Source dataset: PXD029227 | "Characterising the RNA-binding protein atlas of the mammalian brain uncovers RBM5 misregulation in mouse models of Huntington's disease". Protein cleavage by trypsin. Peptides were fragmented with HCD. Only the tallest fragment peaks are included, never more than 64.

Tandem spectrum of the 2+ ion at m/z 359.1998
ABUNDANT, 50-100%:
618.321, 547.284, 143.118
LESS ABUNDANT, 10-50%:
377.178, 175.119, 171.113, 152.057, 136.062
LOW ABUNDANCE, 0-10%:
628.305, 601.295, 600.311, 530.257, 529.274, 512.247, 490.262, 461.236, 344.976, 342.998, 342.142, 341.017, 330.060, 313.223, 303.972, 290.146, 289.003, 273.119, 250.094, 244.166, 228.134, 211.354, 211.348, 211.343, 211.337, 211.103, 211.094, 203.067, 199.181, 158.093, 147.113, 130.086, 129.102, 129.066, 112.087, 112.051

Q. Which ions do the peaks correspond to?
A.
175.119,y1
290.146,y2
377.178,y3
490.262,y4
547.284,y5
618.321,y6
171.113,b2
228.134,b3
158.093,y1-NH3
273.119,y2-NH3
529.274,y5-H2O
530.257,y5-NH3
600.311,y6-H2O
601.295,y6-NH3
143.118,a2
129.066,AG internal
203.067,SD internal
112.087,imm(R-NH3)

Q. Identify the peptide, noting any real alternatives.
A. VAGISDR, secure

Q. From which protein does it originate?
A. Tenascin-R (Tnr, Q8BYI9), residues 334 to 340.

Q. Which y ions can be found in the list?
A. y1, y2, y3, y4, y5 and y6.

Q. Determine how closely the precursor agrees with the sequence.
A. +4.7 ppm, based on a calculated m/z of 359.1981.

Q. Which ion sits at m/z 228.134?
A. Ion b3 is the peak at m/z 228.134: the first 3 residues (VAG), charge 1+.